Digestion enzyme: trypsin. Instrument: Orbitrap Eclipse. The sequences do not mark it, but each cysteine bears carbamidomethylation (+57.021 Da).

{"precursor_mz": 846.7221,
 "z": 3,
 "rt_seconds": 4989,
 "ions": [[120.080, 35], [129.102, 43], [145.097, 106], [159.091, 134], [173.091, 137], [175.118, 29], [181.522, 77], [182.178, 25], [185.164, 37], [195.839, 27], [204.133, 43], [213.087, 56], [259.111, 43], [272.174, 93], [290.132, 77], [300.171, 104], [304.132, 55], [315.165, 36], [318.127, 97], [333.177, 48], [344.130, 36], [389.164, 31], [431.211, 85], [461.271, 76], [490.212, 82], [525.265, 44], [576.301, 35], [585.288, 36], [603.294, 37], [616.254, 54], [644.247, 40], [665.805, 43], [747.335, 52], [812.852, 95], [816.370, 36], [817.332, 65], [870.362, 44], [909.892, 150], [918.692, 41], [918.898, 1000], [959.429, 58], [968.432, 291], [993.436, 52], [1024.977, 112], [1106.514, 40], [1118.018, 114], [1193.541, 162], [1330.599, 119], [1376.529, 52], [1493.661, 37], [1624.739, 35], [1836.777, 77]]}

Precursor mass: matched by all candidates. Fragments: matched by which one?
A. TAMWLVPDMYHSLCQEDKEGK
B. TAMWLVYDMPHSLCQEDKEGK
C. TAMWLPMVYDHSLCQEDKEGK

The answer is A. Matched b and y ions by option: 22 for A, 18 for B and 16 for C.

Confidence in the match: 99%
Peak labels:
  204.133 y2
  333.177 y3
  461.271 y4
  576.301 y5
  993.436 y8
  1106.514 y9
  1193.541 y10
  1330.599 y11
  665.805 y11 2+
  1493.661 y12
  747.335 y12 2+
  812.852 y13 2+
  870.362 y14 2+
  1836.777 y15
  918.898 y15 2+
  968.432 y16 2+
  1024.977 y17 2+
  1118.018 y18 2+
  173.091 b2
  304.132 b3
  490.212 b4
  603.294 b5
  129.102 y1-H2O
  315.165 y3-H2O
  816.370 y7-NH3
  909.892 y15-H2O 2+
  959.429 y16-H2O 2+
  585.288 b5-H2O
  145.097 a2
  213.087 internal-PD
  272.174 internal-WL-CO
  290.132 internal-MW-CO
  300.171 internal-WL
  318.127 internal-MW
  389.164 internal-AMW
  431.211 internal-MWL
  644.247 internal-PDMYH
  159.091 imm(W)